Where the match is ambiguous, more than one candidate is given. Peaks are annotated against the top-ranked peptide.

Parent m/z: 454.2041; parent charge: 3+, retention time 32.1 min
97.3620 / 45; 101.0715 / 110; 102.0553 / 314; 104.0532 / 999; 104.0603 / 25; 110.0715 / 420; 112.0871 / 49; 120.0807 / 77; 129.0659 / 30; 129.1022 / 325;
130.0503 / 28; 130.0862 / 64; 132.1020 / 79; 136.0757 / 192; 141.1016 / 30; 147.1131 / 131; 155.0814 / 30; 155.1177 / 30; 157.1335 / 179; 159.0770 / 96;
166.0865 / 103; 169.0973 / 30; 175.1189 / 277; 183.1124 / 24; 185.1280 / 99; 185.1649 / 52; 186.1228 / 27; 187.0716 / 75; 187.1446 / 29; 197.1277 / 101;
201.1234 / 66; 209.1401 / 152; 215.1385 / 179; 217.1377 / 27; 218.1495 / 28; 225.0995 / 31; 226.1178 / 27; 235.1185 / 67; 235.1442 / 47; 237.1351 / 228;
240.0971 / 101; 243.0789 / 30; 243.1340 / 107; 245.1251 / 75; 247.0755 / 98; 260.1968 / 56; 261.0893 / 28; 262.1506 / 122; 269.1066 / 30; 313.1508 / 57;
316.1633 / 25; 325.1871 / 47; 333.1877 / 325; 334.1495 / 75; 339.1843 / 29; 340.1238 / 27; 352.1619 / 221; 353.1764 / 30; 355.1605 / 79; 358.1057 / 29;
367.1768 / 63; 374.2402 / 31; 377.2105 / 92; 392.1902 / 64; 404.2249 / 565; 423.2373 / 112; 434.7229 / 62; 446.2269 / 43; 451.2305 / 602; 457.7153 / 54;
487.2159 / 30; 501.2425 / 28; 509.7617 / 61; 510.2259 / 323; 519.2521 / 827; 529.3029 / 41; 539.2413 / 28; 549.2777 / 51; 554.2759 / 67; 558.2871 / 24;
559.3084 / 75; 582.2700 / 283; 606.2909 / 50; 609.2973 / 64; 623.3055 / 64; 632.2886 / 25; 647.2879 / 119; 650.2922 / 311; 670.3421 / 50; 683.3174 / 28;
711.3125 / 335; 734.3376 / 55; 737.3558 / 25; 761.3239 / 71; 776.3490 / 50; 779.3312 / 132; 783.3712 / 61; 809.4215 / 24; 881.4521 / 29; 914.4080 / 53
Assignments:
- E immonium, 102.06
- M immonium, 104.05
- H immonium, 110.07
- R-NH3 immonium, 112.09
- internal AS, 159.08
- y1, 175.12
- internal DA, 187.07
- a2, 209.14
- b4++, 226.12
- b2, 237.14
- internal ME-H2O, 243.08
- y2-NH3, 245.13
- internal MD, 247.08
- internal ME, 261.09
- y2, 262.15
- y3-NH3, 316.16
- y3, 333.19
- b3-H2O, 334.15
- b3, 352.16
- y4, 404.22
- a4, 423.24
- b4, 451.23
- y5-H2O, 501.24
- y5, 519.25
- a5, 554.28
- b5, 582.27
- y6, 650.29
- a6, 683.32
- b6, 711.31
- y7-H2O, 761.32
- y7, 779.33
Suggested sequence: HVDVMEMDAASR
Chance of being right: 0.99
Next best: none in contention
Molecular formula: C54H89N17O20S2
Intensity explained: 60%
Bonds covered: 10 of 11
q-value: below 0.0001
Protein match: DNA polymerase III subunit gamma/tau (dnaX, A1B872)
Location: 97-108
Taxon: Paracoccus denitrificans
Stretches of unproven order: H1-V2

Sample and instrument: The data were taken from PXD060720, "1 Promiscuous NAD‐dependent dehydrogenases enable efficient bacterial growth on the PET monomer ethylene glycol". Sample organism: Paracoccus denitrificans SD1. Cell pellets lysed in detergent with heat and sonication, reduced (TCEP), alkylated (iodoacetamide), SP3 cleanup and tryptic digest, C18 desalting; nanoLC C18 reversed-phase, Orbitrap, data-independent acquisition. Experimental condition: material: cells. Digestion protease: trypsin. Run on Orbitrap Exploris 480, fragmented with HCD.